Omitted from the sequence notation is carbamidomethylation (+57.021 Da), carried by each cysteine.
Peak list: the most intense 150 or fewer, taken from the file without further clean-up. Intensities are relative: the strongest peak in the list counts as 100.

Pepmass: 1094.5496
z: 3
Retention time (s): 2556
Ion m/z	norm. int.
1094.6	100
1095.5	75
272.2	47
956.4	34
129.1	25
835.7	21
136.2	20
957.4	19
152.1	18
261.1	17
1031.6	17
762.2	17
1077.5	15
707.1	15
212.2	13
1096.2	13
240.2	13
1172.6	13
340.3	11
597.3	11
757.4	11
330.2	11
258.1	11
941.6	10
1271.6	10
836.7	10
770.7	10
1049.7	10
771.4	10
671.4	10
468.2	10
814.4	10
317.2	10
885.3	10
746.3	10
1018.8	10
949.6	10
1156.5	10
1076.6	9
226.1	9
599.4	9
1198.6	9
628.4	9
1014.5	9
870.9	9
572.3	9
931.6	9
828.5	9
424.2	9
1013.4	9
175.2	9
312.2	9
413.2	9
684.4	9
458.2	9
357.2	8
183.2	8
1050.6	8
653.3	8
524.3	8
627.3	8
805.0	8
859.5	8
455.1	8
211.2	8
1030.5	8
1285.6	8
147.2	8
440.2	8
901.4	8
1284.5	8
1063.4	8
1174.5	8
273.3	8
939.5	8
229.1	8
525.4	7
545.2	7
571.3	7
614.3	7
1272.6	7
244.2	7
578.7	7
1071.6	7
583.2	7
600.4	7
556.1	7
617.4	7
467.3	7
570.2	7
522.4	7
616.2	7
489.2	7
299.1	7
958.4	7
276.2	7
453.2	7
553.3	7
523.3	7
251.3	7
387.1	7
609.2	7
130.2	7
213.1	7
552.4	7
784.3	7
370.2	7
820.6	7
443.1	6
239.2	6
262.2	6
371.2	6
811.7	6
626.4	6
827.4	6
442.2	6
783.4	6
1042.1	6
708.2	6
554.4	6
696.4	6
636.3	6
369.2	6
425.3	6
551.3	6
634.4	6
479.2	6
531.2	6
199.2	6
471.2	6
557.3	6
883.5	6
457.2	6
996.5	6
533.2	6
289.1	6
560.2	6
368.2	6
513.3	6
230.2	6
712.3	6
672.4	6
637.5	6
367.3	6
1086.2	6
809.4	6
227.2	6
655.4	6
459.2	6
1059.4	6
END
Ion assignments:
m/z 147.2: y1
m/z 261.1: y2
m/z 489.2: y4
m/z 617.4: y5
m/z 746.3: y6
m/z 956.4: y8
m/z 1071.6: y9
m/z 1172.6: y10
m/z 229.1: b2
m/z 440.2: b4
m/z 626.4: b6
m/z 1174.5: b10
m/z 129.1: y1-H2O
m/z 471.2: y4-H2O
m/z 939.5: y8-NH3
m/z 609.2: b6-NH3
m/z 885.3: b15²⁺ or y15²⁺
m/z 949.6: y16²⁺ or b16²⁺
m/z 1271.6: b11 or y11
m/z 136.2: imm(Y)
m/z 957.4: y8 M+1
Potential peptides:
1) IDPNGENDRYPLQKQEIVTDPLEQEVNK [99%]
Precursor error: +1.8 ppm; Intensity explained: 16%; Bonds covered: 12 of 27; From protein: NADH-quinone oxidoreductase subunit B (nuoB, P0AFC9); Measured neutral mass: 3280.627 Da

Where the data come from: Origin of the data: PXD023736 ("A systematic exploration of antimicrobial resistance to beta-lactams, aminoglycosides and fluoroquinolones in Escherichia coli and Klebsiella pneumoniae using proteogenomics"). This one is from Escherichia coli. Recorded for this sample: material: cell pellet; medium: Mueller-Hinton II broth; time: overnight culture. The proteins underwent trypsin digestion. Spectra were recorded on Orbitrap Fusion Lumos using HCD fragmentation. Fragment tolerance: 0.5 m/z.